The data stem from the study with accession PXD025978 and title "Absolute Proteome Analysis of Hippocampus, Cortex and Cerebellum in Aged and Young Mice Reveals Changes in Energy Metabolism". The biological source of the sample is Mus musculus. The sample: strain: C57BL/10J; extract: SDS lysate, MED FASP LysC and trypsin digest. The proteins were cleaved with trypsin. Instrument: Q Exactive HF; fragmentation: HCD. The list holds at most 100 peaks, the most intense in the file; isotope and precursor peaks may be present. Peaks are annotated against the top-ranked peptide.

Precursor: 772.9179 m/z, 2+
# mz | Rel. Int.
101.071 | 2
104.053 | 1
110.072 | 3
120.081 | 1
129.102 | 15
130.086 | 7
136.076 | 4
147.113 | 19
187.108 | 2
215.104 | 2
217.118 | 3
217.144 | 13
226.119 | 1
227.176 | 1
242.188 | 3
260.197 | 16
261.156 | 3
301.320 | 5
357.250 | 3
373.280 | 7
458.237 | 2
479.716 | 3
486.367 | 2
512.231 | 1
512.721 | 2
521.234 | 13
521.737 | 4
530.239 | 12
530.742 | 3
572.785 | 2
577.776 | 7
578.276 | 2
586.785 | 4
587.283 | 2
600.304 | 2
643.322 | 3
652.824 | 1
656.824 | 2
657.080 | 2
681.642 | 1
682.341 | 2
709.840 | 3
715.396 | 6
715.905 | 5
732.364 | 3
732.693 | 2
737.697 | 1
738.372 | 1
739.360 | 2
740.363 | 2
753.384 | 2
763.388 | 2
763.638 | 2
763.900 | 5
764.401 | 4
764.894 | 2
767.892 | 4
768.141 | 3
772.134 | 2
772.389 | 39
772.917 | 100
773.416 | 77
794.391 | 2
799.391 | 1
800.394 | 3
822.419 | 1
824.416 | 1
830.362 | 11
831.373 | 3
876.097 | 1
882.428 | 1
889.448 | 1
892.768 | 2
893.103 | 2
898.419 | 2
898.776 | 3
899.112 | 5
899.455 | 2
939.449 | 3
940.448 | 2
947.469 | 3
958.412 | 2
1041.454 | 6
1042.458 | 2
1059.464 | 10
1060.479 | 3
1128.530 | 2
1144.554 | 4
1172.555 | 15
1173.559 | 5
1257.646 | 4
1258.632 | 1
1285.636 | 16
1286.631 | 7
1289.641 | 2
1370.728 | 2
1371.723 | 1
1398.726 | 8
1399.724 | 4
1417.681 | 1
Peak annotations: 101.071 immonium Q, 129.102 y_1-H2O, 130.086 y_1-NH3, 147.113 y_1, 187.108 internal SV, 227.176 internal LL, 242.188 y_2-H2O, 260.197 y_2, 373.280 y_3, 458.237 b_4, 479.716 b_8^2, 486.367 y_4, 521.234 b_9-H2O^2, 521.737 b_9-H2O^2+i, 530.239 b_9^2, 530.742 b_9^2+i, 577.776 b_10-H2O^2, 578.276 b_10-H2O^2+i, 586.785 b_10^2, 587.283 b_10^2+i, 643.322 b_11^2, 715.396 y_12^2, 763.900 p-H2O^2, 764.401 p-H2O^2+i, 772.917 p^2, 773.416 p^2+i, 830.362 b_7, 831.373 b_7+i, 958.412 b_8, 1041.454 b_9-H2O, 1042.458 b_9-H2O+i, 1059.464 b_9, 1144.554 a_10, 1172.555 b_10, 1173.559 b_10+i, 1257.646 a_11, 1285.636 b_11, 1286.631 b_11+i, 1370.728 a_12, 1371.723 a_12+i, 1398.726 b_12, 1399.724 b_12+i
Proposed sequence: DSVREQDQTLLLK
Assignment confidence: 0.99
Not ruled out: n/a
Modifications: none; Calculated mass: 1543.8206 Da; Bonds covered: 8 of 12; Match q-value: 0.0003; Taxon: Mus musculus; Measured neutral mass: 1543.821 Da